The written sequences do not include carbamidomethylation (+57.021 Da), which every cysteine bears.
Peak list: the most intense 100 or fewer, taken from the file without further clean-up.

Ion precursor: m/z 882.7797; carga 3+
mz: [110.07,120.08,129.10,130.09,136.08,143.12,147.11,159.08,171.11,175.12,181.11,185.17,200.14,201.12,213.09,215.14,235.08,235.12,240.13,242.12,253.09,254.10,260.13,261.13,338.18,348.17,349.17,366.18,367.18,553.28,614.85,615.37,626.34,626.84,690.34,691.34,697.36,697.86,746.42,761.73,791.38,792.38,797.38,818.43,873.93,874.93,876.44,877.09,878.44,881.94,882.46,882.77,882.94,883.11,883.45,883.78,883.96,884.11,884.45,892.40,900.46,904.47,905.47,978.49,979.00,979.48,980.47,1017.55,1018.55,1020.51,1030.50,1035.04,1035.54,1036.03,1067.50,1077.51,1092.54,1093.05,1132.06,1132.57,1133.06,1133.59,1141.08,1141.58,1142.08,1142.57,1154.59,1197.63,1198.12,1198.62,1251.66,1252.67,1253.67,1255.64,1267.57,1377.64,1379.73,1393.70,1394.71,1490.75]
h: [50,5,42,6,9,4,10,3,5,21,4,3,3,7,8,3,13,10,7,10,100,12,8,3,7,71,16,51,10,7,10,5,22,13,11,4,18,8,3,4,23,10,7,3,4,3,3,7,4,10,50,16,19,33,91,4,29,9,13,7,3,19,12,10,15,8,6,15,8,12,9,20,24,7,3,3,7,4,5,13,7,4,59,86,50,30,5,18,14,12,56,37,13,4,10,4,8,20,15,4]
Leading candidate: HDIPDLGTMSEAKPHLITHGFSSR (high)
Modified residues: none; Precursor error: +5.8 ppm; Backbone bonds with an ion: 16 of 23; Source protein: U3 small nucleolar ribonucleoprotein protein IMP4 (IMP4, Q96G21); Position in protein: 171-194; Precursor neutral mass: 2645.317 Da; Stretches of unproven order: H1-D2, G7-M9, E11-A12, G20-S23
Identified fragments: 175.12 y1 | 553.28 y5 | 690.34 y6 | 791.38 y7 | 904.47 y8 | 1017.55 y9 | 1154.59 y10 | 1251.66 y11 | 626.34 y11^2 | 1379.73 y12 | 978.49 y18^2 | 1035.04 y19^2 | 1092.54 y20^2 | 1141.08 y21^2 | 1197.63 y22^2 | 253.09 b2 | 366.18 b3 | 980.47 b9 | 1067.50 b10 | 1267.57 b12 | 979.00 b18^2 | 1132.06 y21-H2O^2 | 1132.57 y21-NH3^2 | 235.08 b2-H2O | 348.17 b3-H2O | 1377.64 b13-H2O | 338.18 a3 | 877.09 precursor-NH3^3 | 143.12 internal LG-CO | 159.08 internal GT | 171.11 internal LG | 200.14 internal AK | 213.09 internal PD | 215.14 internal IT | 235.12 internal PH | 110.07 immonium H | 120.08 immonium F | 254.10 b2 13C | 349.17 b3-H2O 13C | 367.18 b3 13C | 626.84 y11^2 13C | 691.34 y6 13C | 792.38 y7 13C | 905.47 y8 13C | 1018.55 y9 13C | 1035.54 y19^2 13C | 1093.05 y20^2 13C | 1141.58 y21^2 13C | 1142.08 y21^2 13C2 | 1142.57 y21^2 13C3 | 1252.67 y11 13C | 1253.67 y11 13C2

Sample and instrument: Sample source (organism): Homo sapiens. Conditions of this sample: material: cell line; strain: IOSE397. The enzyme used for digestion was trypsin. The experiment used HCD for fragmentation.